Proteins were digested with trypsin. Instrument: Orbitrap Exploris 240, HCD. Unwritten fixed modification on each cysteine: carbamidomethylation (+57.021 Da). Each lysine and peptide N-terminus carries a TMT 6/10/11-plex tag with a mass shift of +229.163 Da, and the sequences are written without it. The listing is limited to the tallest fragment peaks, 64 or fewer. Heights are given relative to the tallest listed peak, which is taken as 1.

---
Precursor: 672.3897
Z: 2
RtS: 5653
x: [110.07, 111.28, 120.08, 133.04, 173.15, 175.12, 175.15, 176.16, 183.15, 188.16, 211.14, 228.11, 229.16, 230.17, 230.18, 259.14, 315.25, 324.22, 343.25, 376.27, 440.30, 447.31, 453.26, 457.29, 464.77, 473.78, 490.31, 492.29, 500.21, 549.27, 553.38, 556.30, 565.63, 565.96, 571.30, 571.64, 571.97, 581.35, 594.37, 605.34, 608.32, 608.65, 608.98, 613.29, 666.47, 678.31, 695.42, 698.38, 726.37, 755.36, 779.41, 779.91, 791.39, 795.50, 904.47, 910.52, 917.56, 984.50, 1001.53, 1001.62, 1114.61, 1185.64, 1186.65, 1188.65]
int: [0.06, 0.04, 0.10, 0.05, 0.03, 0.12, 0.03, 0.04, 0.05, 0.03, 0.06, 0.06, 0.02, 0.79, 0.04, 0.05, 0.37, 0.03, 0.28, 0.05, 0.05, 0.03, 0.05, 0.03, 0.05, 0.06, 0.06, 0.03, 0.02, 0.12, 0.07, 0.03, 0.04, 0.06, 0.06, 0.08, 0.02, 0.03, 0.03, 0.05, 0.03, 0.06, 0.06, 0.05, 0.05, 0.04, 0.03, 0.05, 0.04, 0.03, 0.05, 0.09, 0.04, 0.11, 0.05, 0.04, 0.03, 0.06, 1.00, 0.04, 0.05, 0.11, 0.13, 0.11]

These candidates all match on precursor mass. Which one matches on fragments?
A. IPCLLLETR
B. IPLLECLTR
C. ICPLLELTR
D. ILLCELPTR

Chosen: B (IPLLECLTR).

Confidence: firm, 99%
Fragment annotation:
mz,ion
133.04,immonium C(cam)
175.12,y1
183.15,PL-CO internal
211.14,PL internal
230.17,whole tag
259.14,y2-NH3
315.25,a1
324.22,PLL internal
343.25,b1
440.30,b2
453.26,PLLE internal
549.27,y4
553.38,b3
613.29,PLLEC internal
666.47,b4
678.31,y5
726.37,PLLECL internal
791.39,y6
795.50,b5
904.47,y7
984.50,y8-NH3
1001.53,y8